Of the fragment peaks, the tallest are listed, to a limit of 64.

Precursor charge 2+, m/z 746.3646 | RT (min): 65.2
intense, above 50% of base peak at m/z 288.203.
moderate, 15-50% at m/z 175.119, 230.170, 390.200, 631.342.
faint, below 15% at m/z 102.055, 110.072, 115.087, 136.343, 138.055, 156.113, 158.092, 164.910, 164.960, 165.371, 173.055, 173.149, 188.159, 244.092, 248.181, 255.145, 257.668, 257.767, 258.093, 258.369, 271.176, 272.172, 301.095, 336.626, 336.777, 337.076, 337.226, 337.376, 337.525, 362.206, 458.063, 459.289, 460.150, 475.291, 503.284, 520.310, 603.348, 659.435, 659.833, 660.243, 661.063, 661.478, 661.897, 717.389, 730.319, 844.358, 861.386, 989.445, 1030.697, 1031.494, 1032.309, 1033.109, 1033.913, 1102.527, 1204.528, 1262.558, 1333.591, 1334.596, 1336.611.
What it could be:
1. (tmt)-C(cam)LQNPC(cam)SDIR - 99%
PTMs: a TMT 6/10/11-plex tag on the N-terminus, carbamidomethylation on C1 and carbamidomethylation on C6; Elemental formula: C57[13C]4H103N18[15N]O20S2; Measured neutral mass: 1490.715 Da; Stretches of unproven order: N4-D8
Peak labels: y1-NH3 = 158.092 | y1 = 175.119 | tag ion = 230.170 | internal-PC(cam) = 258.093 | y2-NH3 = 271.176 | y2 = 288.203 | a1 = 362.206 | b1 = 390.200 | internal-PC(cam)SD = 460.150 | a2 = 475.291 | b2 = 503.284 | a3 = 603.348 | b3 = 631.342 | y6-NH3 = 730.319 | y7-NH3 = 844.358 | y7 = 861.386 | y8 = 989.445 | y9 = 1102.527 | b8 = 1204.528

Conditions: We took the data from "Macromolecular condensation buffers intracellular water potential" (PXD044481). Organism(s): Mus musculus. The sample: material: primary lung fibroblasts; tmt channels: control, hypoosmotic, hyperosmotic, low temperature, high temperature (duplicates) mixed in one run. For digestion, trypsin was used. Instrument and fragmentation method: Q Exactive, HCD.